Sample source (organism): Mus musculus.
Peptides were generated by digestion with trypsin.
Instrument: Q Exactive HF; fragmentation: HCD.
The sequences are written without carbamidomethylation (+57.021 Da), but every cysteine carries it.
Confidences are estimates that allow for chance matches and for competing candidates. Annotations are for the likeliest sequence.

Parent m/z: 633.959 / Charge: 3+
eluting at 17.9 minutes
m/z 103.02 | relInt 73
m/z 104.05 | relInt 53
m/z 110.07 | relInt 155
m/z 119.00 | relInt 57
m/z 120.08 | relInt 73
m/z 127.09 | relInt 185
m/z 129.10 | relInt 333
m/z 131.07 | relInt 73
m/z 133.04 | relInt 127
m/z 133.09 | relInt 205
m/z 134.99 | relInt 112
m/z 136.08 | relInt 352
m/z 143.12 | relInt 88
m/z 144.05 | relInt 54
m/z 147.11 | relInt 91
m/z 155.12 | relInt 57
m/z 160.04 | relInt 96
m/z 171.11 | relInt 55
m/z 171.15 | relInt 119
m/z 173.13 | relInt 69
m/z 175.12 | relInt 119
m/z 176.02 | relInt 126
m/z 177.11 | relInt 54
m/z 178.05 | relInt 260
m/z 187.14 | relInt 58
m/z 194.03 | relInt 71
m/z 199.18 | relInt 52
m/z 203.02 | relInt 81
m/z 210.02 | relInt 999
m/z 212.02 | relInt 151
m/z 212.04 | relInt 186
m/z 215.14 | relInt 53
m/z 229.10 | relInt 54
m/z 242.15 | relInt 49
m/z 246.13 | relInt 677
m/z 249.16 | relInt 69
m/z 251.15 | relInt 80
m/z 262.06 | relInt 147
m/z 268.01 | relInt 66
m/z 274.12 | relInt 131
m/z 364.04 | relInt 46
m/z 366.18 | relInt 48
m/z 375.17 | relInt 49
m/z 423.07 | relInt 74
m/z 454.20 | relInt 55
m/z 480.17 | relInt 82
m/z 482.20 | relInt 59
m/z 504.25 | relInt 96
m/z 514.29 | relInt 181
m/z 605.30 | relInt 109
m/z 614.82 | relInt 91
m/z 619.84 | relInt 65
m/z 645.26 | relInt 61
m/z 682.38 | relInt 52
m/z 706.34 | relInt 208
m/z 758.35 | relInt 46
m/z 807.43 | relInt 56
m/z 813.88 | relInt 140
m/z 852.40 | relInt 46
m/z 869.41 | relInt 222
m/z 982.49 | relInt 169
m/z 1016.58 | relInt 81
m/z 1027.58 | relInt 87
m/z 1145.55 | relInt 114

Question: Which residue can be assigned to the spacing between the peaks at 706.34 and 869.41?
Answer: Delta = 163.07; match: tyrosine (Y) (residue mass 163.06).

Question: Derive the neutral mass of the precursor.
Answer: Subtract 1.00728 from the m/z and multiply the result by 3: 1898.855 Da.

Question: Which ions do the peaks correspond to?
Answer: 110.07 imm(H), 133.04 a1, 136.08 imm(Y), 175.12 y1, 246.13 a2, 274.12 b2, 375.17 b3, 504.25 y5, 605.30 y6, 706.34 y7, 813.88 y15++, 869.41 y8, 982.49 y9, 1145.55 y10

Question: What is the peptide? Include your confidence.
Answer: CLTADGHYLYTTNSAGR (confidence 99%)

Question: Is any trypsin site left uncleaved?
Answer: The peptide contains none.

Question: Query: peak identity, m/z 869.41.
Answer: Assignment for m/z 869.41: y8, i.e. the last 8 residues (YTTNSAGR), charge 1+.

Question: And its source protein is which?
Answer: HECT domain E3 ubiquitin protein ligase 4 (Hectd4, E9Q2E4), residues 315 to 331.

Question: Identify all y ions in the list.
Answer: y1, y5, y6, y7, y8, y9, y10 and y15.